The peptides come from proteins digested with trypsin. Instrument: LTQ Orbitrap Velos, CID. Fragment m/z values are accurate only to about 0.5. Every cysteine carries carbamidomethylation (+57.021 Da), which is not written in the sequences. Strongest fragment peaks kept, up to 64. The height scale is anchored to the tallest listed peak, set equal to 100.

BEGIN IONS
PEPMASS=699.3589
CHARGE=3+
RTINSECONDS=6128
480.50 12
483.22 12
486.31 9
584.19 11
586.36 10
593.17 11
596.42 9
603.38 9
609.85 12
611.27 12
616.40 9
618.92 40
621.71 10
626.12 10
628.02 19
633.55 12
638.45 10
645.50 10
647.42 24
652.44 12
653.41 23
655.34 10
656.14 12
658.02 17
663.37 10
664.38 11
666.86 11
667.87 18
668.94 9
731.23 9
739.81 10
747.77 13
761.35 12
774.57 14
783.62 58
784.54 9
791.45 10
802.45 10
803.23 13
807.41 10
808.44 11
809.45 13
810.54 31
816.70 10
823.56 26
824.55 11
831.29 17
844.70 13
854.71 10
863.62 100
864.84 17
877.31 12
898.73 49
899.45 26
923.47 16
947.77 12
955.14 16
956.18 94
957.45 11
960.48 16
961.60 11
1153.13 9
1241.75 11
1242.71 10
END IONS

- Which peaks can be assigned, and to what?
  * 483.22 = y(4)
* 596.42 = y(5)
* 618.92 = y(11)(2+)
* 653.41 = y(6)
* 783.62 = y(14)(2+)
* 807.41 = b(15)(2+)
* 823.56 = y(8)
* 824.55 = y(8) 13C
* 863.62 = y(15)(2+)
* 899.45 = b(17)(2+) or y(16)(2+)
* 956.18 = y(17)(2+)
* 960.48 = y(9)
* 961.60 = y(9) 13C

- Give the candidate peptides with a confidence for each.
  GQNACSEIYIHGLGLAINR[Label:13C(6)15N(4)]
Posterior probability: 0.99

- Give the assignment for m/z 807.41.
  The signal at m/z 807.41 is annotated b(15)(2+): the first 15 residues (GQNACSEIYIHGLGL), charge 2+.

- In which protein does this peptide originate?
  Ribonuclease P protein subunit p20 (POP7, O75817), residues 62 to 80.

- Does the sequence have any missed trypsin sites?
  None present.

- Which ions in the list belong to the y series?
  y4, y5, y6, y8, y9, y11, y14, y15 and y17.